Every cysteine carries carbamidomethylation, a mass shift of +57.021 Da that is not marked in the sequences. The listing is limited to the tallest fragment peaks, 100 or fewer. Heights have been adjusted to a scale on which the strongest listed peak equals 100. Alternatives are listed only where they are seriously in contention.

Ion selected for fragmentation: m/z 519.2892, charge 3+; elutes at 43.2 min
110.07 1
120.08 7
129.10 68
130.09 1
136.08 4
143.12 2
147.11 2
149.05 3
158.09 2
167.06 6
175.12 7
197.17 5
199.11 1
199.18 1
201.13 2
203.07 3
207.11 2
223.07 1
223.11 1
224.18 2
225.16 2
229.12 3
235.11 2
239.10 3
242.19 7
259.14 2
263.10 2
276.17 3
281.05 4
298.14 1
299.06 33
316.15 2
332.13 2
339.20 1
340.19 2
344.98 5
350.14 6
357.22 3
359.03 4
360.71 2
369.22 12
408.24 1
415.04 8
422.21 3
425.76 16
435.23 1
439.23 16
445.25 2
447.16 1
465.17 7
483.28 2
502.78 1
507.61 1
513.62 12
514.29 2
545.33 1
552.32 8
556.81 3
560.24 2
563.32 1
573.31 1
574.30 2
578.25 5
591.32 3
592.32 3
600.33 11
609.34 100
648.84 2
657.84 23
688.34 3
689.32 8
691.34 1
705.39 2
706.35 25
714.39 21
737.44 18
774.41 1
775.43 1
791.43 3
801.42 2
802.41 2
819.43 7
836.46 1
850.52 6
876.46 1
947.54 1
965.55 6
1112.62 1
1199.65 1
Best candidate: KLDSFDLKGIYTR 99%
PTMs: none; Error: +3.3 ppm; Backbone bonds with an ion: 12 of 12
Annotated peaks:
  120.08 immonium F
  136.08 immonium Y
  158.09 y1-NH3
  175.12 y1
  201.13 LD-CO internal
  203.07 DS internal
  207.11 SF-CO internal
  224.18 b2-H2O
  225.16 b2-NH3
  229.12 LD internal
  235.11 SF internal
  242.19 b2
  259.14 y2-NH3
  263.10 FD internal
  276.17 y2
  298.14 LDS-H2O internal
  316.15 LDS internal
  332.13 DSF-H2O internal
  339.20 b3-H2O
  340.19 b3-NH3
  350.14 DSF internal
  357.22 b3
  360.71 y6-NH3²⁺
  369.22 y6²⁺
  422.21 y3-NH3
  425.76 y7²⁺
  435.23 GIYT internal
  439.23 y3
  465.17 DSFD internal
  483.28 y8²⁺
  502.78 b9²⁺
  513.62 prec-NH3³⁺
  552.32 y4
  556.81 y9²⁺
  563.32 a5
  573.31 b5-H2O
  591.32 b5
  592.32 y5-NH3
  600.33 y10²⁺
  609.34 y5
  648.84 y11-H2O²⁺
  657.84 y11²⁺
  688.34 b6-H2O
  689.32 b6-NH3
  705.39 y12-H2O²⁺
  706.35 b6
  714.39 y12²⁺
  737.44 y6
  801.42 b7-H2O
  802.41 b7-NH3
  819.43 b7
  850.52 y7
  947.54 y8-H2O
  965.55 y8
  1112.62 y9
  1199.65 y10

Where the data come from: Source organism: Homo sapiens. The protein sample was treated with trypsin for digestion. The spectra were recorded with HCD fragmentation.